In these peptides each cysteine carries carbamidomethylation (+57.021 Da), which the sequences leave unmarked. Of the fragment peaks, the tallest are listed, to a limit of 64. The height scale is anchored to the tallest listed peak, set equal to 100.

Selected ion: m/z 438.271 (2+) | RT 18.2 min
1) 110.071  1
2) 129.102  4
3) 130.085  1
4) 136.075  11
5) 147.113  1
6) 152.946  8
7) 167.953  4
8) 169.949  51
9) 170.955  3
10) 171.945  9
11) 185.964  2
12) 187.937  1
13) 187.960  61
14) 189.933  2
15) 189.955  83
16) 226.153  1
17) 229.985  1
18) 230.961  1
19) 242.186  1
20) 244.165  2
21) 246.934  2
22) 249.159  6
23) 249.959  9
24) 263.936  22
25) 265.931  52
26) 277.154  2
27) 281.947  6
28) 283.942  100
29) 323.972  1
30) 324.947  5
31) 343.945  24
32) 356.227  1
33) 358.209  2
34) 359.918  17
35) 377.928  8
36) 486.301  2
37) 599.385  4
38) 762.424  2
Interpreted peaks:
147.113 → y_1
244.165 → y_2
358.209 → y_3
486.301 → y_4
599.385 → y_5
277.154 → b_2
129.102 → y_1-18
130.085 → y_1-17
226.153 → y_2-18
249.159 → a_2
136.075 → imm Y
Rank 1: YLLKNPK
Match probability: 90%
Close rivals: none in contention
PTMs: none | Calculated monoisotopic mass: 874.5276 Da | Intensity explained: 7% | Bond coverage: 5 of 6 | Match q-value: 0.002 | Neutral mass: 874.527 Da | Order not fixed by the main ion series: Y1-L2

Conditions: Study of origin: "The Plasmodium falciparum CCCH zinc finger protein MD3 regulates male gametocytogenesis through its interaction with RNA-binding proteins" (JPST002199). Recorded for this sample: organism: Plasmodium falciparum. The proteins underwent trypsin digestion. Fragmentation technique: HCD.